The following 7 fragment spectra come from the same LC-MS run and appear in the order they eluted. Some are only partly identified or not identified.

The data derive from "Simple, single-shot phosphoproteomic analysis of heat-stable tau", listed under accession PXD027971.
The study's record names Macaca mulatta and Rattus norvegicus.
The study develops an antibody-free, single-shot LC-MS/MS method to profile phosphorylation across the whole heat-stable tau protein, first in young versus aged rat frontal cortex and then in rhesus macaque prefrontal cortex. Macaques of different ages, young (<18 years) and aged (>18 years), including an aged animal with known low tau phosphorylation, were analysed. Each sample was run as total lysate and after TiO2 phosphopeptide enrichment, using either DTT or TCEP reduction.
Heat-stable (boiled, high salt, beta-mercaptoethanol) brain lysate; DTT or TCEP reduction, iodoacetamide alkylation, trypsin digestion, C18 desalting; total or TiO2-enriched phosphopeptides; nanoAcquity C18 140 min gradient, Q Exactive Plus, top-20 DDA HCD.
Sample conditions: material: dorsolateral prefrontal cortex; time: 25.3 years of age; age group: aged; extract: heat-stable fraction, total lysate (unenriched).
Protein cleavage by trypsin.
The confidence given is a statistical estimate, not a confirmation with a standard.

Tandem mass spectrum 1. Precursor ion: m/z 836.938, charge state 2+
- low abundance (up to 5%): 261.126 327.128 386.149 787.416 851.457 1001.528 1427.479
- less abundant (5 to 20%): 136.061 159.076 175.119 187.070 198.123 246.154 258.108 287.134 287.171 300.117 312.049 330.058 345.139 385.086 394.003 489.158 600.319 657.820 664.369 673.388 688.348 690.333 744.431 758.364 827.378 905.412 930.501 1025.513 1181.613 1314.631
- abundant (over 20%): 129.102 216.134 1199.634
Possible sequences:
  GEASKPTAADNKVIDR via the M+1 peak [0.99]
Modifications: none; Formula: C69H118N22O26; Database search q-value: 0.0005
Fragment ions:
175.12 y1 +R
744.43 y6
930.50 y8 +AD
1001.53 y9 +A
1199.63 y11 +PT
600.32 y11²⁺
664.37 y12²⁺ +K
187.07 b2 +GE
258.11 b3 +A
345.14 b4 +S
1181.61 y11-H2O
327.13 b4-H2O
159.08 a2
198.12 SK-H2O internal
216.13 SK internal
287.17 ASK internal

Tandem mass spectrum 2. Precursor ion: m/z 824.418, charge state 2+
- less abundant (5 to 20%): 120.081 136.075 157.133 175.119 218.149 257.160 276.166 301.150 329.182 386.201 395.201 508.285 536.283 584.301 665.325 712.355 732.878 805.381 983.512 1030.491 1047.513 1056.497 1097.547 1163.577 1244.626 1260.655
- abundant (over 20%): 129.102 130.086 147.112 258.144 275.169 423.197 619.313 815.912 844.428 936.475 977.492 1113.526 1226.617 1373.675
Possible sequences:
  KGDSPVQGTINFEQK [0.99]
Modifications: none; Formula: C71H114N20O25; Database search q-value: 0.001; From protein: Superoxide dismutase [Cu-Zn] (SOD1, Q8HXQ0); Position in protein: 10-24; Organism: Macaca mulatta; Specificity: one end was not made by the enzyme
Fragment ions:
147.11 y1 +K
275.17 y2 +Q
665.33 y5 +NFE
936.48 y8 +GTI
1260.66 y11 +PVQ
301.15 b3 +KGD
584.30 b6 +SPV
712.36 b7 +Q
983.51 b10 +GTI
1097.55 b11 +N
1244.63 b12 +F
1373.68 b13 +E
129.10 y1-H2O
130.09 y1-NH3
257.16 y2-H2O
258.14 y2-NH3
386.20 y3-H2O
1047.51 y9-NH3
1226.62 b12-H2O
815.91 p-NH3²⁺
329.18 TIN internal
120.08 immonium F

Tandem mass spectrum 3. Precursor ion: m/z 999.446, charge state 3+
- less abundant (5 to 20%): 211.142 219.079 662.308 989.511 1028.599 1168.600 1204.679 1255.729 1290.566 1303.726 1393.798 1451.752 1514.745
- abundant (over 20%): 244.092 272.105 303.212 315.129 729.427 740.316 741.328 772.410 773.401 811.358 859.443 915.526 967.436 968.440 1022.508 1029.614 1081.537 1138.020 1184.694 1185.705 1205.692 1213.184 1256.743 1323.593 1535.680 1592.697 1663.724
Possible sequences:
  MSAQDSTPIMNGVAGPDGEDYSPWADRK via the M+1 peak [0.90]
Modifications: none; Formula: C126H191N35O46S2; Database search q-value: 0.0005
Fragment ions:
303.21 y2 +RK
772.41 y6
859.44 y7 +S
1022.51 y8 +Y
1323.59 y11 +GED
662.31 y11²⁺
1535.68 y13 +PD
1592.70 y14 +G
1663.72 y15 +A
967.44 y18²⁺ +NGV
1138.02 y21²⁺ +PIM
219.08 b2 +MS
272.11 b3-H2O
211.14 PI internal
244.09 QD internal
315.13 AQD internal

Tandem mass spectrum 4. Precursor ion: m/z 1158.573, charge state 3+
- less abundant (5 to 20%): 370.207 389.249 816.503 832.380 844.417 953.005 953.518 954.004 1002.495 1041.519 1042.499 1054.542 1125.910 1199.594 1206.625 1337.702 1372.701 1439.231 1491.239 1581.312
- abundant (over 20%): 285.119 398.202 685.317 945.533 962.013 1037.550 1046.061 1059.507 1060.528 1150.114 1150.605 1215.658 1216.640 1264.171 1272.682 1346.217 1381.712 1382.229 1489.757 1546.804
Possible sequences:
  S[+79.9663]QSLTN[+0.9840]AFNLPEPAPPRPSLSQDEVKAETIR [0.90]
Modifications: phosphorylation on S1 and deamidation on N6; Formula: C147H238N41O54P
Fragment ions:
389.25 y3 +TIR
816.50 y7
945.53 y8 +E
962.01 y17²⁺
1046.06 y19²⁺ +PA
1215.66 y22²⁺ +LPE
1272.68 y23²⁺ +N
1346.22 y24²⁺ +F
1381.71 y25²⁺ +A
1439.23 y26²⁺ +N[+0.9840]
1489.76 y27²⁺ +T
953.01 y17-H2O²⁺
953.52 y17-NH3²⁺
1037.55 y19-NH3²⁺
1150.11 y21-H2O²⁺
1150.61 y21-NH3²⁺
1206.63 y22-H2O²⁺
1264.17 y23-NH3²⁺
1337.70 y24-NH3²⁺
1372.70 y25-H2O²⁺
1581.31 y29-NH3²⁺
285.12 b3-H3PO4
398.20 b4-H3PO4
685.32 b7-H3PO4
832.38 b8-H3PO4
1059.51 b10-H3PO4
1125.91 p-H3PO4³⁺

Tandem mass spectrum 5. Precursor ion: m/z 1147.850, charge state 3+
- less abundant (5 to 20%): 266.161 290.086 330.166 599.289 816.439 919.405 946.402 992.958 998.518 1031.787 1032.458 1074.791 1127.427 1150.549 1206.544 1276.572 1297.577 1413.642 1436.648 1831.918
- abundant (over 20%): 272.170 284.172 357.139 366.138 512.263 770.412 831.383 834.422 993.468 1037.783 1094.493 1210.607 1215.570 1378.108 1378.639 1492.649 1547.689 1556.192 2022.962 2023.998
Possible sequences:
  SIEPGSDYYELSDTRESVHESIDTMSPMHK via the M+1 peak [0.90]
Modifications: none; Formula: C145H222N38O55S2; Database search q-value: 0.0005
Fragment ions:
284.17 y2 +HK
512.26 y4 +PM
599.29 y5 +S
831.38 y7 +TM
946.40 y8 +D
992.96 y17²⁺
1150.55 y20²⁺ +LSD
1378.11 y23²⁺ +YYE
1556.19 y27²⁺
330.17 b3 +SIE
266.16 y2-H2O
1206.54 y21-NH3²⁺
1547.69 y27-NH3²⁺
357.14 PGSD internal
993.47 y17²⁺ M+1

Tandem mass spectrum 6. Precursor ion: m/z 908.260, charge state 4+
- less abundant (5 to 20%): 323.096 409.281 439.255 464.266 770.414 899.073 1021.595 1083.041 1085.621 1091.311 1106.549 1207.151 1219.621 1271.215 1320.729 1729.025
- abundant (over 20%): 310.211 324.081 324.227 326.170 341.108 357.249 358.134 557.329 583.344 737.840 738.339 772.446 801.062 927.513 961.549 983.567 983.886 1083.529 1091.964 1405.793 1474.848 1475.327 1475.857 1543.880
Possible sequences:
  NQDPILPVLVKDQGPMVLQPPKNQSPIVPEPLK via the M+1 peak [0.25]
  NQDPILPVLVKDQ[+0.9840]GPMVLQPPKNQSPIVPEPLK [0.15]
  NQDPILPVLVKDQGPMVLQ[+0.9840]PPKNQSPIVPEPLK [0.10]
Fragment ions (first sequence):
357.25 y3 +PLK
583.34 y5 +PE
1543.88 y14
772.45 y14²⁺
1474.85 y27²⁺
983.57 y27³⁺
1091.31 y30³⁺ +PIL
358.13 b3 +NQD
341.11 b3-NH3
310.21 LPV internal
324.23 PIL internal
326.17 DPI internal
409.28 PVLV internal
439.26 DPIL internal

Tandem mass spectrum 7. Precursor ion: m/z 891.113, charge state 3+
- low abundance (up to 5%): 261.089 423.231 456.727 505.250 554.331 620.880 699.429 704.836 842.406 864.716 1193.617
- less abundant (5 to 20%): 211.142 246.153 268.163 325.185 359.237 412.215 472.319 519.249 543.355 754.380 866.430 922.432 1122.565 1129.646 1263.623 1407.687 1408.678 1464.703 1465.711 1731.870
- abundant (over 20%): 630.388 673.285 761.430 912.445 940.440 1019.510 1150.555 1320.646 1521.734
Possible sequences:
  ADTGRGN[+0.9840]GPLPLGGSGLMEEMSALLAR [0.90]
Modifications: deamidation on N7; Formula: C111H187N33O39S2; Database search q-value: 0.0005; From protein: Protein enabled homolog (ENAH, A0A5F8A383); Position in protein: 663-689; Organism: Macaca mulatta
Fragment ions:
246.15 y2 +AR
359.24 y3 +L
472.32 y4 +L
543.36 y5 +A
630.39 y6 +S
761.43 y7 +M
1019.51 y9 +EE
1150.56 y10 +M
1263.62 y11 +L
1320.65 y12 +G
1407.69 y13 +S
1464.70 y14 +G
1521.73 y15 +G
1731.87 y17 +PL
866.43 y17²⁺
673.29 b7
940.44 b10 +GPL
519.25 b11²⁺ +P
1408.68 b16
704.84 b16²⁺
922.43 b10-H2O
912.45 a10
211.14 PL internal
261.09 ME internal
268.16 GPL internal
325.19 PLGG internal
412.22 PLGGS internal
1465.71 y14 M+1